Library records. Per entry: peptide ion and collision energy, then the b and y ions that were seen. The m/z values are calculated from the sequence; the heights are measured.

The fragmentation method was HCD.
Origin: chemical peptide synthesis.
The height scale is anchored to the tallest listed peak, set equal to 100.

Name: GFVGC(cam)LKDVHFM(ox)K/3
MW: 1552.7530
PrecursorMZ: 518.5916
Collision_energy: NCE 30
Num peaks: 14
147.11 28 y1
205.10 48 b2
289.64 7 y4++
294.15 8 y2
304.17 7 b3
339.18 20 y5++
441.22 12 y3
578.28 8 y4
597.29 7 y9++
625.80 100 y10++
675.34 93 y11++
677.34 6 y5
877.42 8 b8
920.47 6 y7

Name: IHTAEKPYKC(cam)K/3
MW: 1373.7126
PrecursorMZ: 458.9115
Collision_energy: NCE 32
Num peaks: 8
251.15 64 b2
307.14 36 y2
348.18 39 y5++
552.28 19 b5
562.79 100 y9++
598.30 21 y4
631.32 24 y10++
695.35 97 y5

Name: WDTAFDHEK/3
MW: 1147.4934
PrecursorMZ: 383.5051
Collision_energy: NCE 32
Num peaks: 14
147.11 46 y1
207.11 21 y3++
264.62 10 y4++
276.16 39 y2
302.11 7 b2
338.16 28 y5++
373.68 20 y6++
403.16 4 b3
413.21 97 y3
424.20 8 y7++
481.71 4 y8++
528.24 89 y4
675.31 100 y5
746.35 81 y6

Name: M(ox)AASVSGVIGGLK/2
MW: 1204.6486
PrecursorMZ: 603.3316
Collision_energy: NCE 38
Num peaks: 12
147.11 78 y1
219.08 100 b2
260.20 17 y2
290.12 43 b3
317.22 17 y3
374.24 59 y4
487.32 44 y5
643.41 24 y7
730.45 50 y8
829.51 13 y9
916.55 34 y10
987.58 17 y11

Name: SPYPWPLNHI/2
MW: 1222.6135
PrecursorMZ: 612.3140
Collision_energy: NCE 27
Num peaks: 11
132.10 18 y1
185.09 36 b2
348.16 39 b3
438.74 37 y7++
520.27 48 y8++
546.77 12 b9++
568.80 12 y9++
593.34 55 y5
779.42 21 y6
876.47 100 y7
1039.54 20 y8

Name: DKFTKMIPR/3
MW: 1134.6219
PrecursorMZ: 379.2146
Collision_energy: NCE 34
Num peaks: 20
136.59 3 y2++
175.12 70 y1
193.13 2 y3++
244.13 10 b2
258.65 1 y4++
272.17 100 y2
310.67 1 b5++
322.70 7 y5++
373.22 6 y6++
376.19 2 b6++
385.26 45 y3
391.20 10 b3
446.76 11 y7++
492.25 6 b4
510.80 1 y8++
516.30 66 y4
620.34 4 b5
644.39 12 y5
745.44 6 y6
751.38 1 b6

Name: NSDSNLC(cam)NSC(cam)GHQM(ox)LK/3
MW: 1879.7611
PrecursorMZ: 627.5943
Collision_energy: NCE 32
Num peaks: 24
147.11 27 y1
202.08 85 b2
260.20 18 y2
317.11 32 b3
404.14 12 b4
407.23 17 y3
445.20 9 y7++
488.72 18 y8++
518.18 8 b5
535.29 17 y4
545.74 17 y9++
625.76 100 y10++
631.27 11 b6
672.35 12 y5
682.30 54 y11++
729.37 27 y6
739.32 24 y12++
782.84 46 y13++
840.35 37 y14++
883.87 10 y15++
889.40 33 y7
976.43 32 y8
1090.48 30 y9
1250.51 34 y10